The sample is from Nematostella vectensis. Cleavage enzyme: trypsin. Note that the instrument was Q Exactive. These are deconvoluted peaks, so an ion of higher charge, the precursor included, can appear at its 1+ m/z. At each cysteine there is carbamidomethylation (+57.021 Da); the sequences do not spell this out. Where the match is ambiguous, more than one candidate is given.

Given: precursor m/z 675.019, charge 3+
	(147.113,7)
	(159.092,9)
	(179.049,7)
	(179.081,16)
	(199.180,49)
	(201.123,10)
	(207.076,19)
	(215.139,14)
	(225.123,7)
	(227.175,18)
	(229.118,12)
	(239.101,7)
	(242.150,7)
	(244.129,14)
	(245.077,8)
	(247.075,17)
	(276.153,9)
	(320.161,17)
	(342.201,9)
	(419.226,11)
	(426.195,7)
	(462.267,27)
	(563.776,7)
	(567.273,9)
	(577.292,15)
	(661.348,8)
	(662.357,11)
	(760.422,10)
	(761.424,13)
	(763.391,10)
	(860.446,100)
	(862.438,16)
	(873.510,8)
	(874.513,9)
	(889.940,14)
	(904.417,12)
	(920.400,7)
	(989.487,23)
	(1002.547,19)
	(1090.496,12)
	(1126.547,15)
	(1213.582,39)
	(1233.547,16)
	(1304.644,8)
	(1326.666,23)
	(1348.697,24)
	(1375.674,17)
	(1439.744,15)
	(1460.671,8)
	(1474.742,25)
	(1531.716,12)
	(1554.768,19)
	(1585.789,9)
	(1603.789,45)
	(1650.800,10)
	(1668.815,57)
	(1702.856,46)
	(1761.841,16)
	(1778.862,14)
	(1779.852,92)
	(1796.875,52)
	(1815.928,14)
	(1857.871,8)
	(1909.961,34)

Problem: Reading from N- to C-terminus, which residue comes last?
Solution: R, arginine.

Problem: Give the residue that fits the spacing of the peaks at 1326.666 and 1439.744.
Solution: Gap 113.078: leucine or isoleucine (L/I), residue mass 113.084.

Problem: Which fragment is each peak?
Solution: y4 462.267 | y5 577.292 | y7 763.391 | y8 860.446 | y9 989.487 | y10 1126.547 | y10^2+ 563.776 | y11 1213.582 | y12 1326.666 | y13 1439.744 | y14 1554.768 | y15 1668.815 | y16 1796.875 | y17 1909.961 | b2 227.175 | y15-H2O 1650.800 | y16-H2O 1778.862 | y16-NH3 1779.852 | y16-H2O^2+ 889.940 | b5-NH3 567.273 | a2 199.180 | internal LS 201.123 | internal DI 229.118 | internal LQ 242.150 | internal DIL 342.201

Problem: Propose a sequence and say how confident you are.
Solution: ILQNDILSHEPSVDSLSR
Estimated confidence: 0.99
Competing matches: none

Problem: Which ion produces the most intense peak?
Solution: It is y8 at m/z 860.446: the last 8 residues (PSVDSLSR), charge 1+.

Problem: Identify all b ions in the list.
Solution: b2.

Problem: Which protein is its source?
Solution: Microtubule-actin cross-linking factor 1 (NEMVEDRAFT_v1g189121, A7SF35), residues 436 to 453 (shared; other genes: 1).